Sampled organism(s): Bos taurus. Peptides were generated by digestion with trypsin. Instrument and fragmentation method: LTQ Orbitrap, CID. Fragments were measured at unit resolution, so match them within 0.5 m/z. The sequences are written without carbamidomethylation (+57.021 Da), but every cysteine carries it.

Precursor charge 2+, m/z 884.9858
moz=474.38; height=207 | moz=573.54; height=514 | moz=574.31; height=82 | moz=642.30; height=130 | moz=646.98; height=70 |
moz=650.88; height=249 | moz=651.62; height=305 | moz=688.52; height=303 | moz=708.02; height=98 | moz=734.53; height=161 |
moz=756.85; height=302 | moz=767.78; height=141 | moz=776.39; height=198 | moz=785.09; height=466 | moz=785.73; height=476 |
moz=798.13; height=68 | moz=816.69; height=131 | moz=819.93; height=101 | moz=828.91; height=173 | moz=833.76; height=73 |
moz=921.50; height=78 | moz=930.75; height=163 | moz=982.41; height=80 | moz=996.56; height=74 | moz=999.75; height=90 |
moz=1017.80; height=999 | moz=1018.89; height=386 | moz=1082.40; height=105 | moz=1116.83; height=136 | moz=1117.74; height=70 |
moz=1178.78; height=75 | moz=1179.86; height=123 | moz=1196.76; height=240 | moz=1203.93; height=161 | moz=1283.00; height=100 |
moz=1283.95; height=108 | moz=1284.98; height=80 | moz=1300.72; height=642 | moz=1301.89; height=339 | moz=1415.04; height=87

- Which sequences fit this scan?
  LSGPNPSVSNKDVSVLR
Confidence: 99%

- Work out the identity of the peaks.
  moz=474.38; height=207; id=y4 | moz=573.54; height=514; id=y5 | moz=574.31; height=82; id=? | moz=642.30; height=130; id=? | moz=646.98; height=70; id=? |
moz=650.88; height=249; id=? | moz=651.62; height=305; id=? | moz=688.52; height=303; id=y6 | moz=708.02; height=98; id=y13 2+ | moz=734.53; height=161; id=b8-H2O |
moz=756.85; height=302; id=y14 2+ | moz=767.78; height=141; id=? | moz=776.39; height=198; id=? | moz=785.09; height=466; id=y15 2+ | moz=785.73; height=476; id=? |
moz=798.13; height=68; id=b16 2+ | moz=816.69; height=131; id=y7 | moz=819.93; height=101; id=? | moz=828.91; height=173; id=y16 2+ | moz=833.76; height=73; id=? |
moz=921.50; height=78; id=? | moz=930.75; height=163; id=y8 | moz=982.41; height=80; id=? | moz=996.56; height=74; id=? | moz=999.75; height=90; id=y9-H2O |
moz=1017.80; height=999; id=y9 | moz=1018.89; height=386; id=y9 13C | moz=1082.40; height=105; id=? | moz=1116.83; height=136; id=y10 | moz=1117.74; height=70; id=y10 13C |
moz=1178.78; height=75; id=b12-H2O | moz=1179.86; height=123; id=? | moz=1196.76; height=240; id=b12 | moz=1203.93; height=161; id=y11 | moz=1283.00; height=100; id=? |
moz=1283.95; height=108; id=y12-NH3 | moz=1284.98; height=80; id=y12-NH3 13C | moz=1300.72; height=642; id=y12 | moz=1301.89; height=339; id=y12 13C | moz=1415.04; height=87; id=y13

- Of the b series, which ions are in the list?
  b12 and b16.

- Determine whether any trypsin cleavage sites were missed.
  1 missed: after K11.

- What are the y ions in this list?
  y4, y5, y6, y7, y8, y9, y10, y11, y12, y13, y14, y15 and y16.